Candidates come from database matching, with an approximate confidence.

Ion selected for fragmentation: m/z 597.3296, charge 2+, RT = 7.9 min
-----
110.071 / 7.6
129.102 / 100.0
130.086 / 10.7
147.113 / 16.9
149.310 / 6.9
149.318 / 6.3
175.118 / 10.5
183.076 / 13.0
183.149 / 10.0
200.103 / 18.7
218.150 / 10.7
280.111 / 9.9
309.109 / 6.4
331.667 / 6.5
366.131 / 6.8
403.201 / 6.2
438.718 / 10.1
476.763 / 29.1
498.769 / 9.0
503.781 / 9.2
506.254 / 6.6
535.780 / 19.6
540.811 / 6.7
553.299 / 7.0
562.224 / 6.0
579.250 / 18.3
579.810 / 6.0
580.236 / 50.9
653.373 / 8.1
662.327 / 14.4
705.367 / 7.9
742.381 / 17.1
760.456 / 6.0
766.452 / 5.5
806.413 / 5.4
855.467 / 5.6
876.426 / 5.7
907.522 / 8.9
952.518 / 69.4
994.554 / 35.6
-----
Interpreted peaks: y1 147.113, y6 760.456, y7 907.522, y8 994.554, b2 200.103, y1-H2O 129.102, y1-NH3 130.086, y9-NH3++ 553.299, b2-NH3 183.076
Suggested sequence: AQSFEEVKKK
Confidence: probable, 90%
Modifications: none
Molecular formula: C53H88N14O17
Monoisotopic mass: 1192.6452 Da
Matched intensity: 35%
From protein: Cardiomyopathy-associated protein 5 (CMYA5, Q8N3K9)
Protein positions: 3607-3616
Organism: Homo sapiens
Neutral mass: 1192.645 Da
Stretches of unproven order: A1-Q2, E5-K9

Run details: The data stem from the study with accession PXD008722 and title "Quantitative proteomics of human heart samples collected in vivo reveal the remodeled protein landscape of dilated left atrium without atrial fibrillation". Source organism: Homo sapiens. Conditions of this sample: material: right atrium biopsy; clinical group: mitral valve regurgitation; fraction: 3. Digest: trypsin. Instrument and fragmentation method: Q Exactive, HCD.